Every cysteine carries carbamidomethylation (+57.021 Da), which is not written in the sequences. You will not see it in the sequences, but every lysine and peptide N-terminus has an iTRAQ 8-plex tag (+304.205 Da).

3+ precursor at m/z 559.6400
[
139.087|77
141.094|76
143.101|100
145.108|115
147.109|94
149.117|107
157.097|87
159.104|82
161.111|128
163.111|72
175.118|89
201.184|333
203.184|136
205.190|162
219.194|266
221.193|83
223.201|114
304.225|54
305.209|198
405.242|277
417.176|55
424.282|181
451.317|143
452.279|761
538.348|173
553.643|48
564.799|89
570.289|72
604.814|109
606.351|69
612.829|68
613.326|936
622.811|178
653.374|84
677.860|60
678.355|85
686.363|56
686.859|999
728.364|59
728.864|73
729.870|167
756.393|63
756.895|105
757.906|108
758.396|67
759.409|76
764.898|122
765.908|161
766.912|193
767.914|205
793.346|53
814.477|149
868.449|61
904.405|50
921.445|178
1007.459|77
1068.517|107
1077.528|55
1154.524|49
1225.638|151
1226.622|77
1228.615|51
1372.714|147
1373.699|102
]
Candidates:
#1 FPGFDRDSK (90%)
Calculated monoisotopic mass: 1675.9143 Da
Bonds covered: 7 of 8
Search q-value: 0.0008
Organism: Phaeodactylum tricornutum
Observed mass: 1675.898 Da
Stretches of unproven order: F4-D5
Peak identities: 305.209 = whole tag, 405.242 = y(4)^2, 417.176 = PGFD internal, 424.282 = a(1), 451.317 = y(1), 452.279 = b(1), 538.348 = y(2), 553.643 = parent-18^3, 564.799 = y(7)^2, 570.289 = b(7)^2, 606.351 = b(3), 613.326 = y(8)^2, 653.374 = y(3), 868.449 = b(5), 1225.638 = y(8)

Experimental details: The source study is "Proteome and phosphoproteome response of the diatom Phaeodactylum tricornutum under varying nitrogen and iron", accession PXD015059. Origin (species): Phaeodactylum tricornutum. The diatom Phaeodactylum tricornutum was grown under varying iron levels over a diel cycle, or under short-term nitrogen changes with different nitrogen sources. The proteome and phosphoproteome were profiled with iTRAQ labelling to find phosphorylation changes tied to nutrient status. Enzyme used for proteolysis: trypsin. The experiment used LTQ Orbitrap Velos as its mass spectrometer.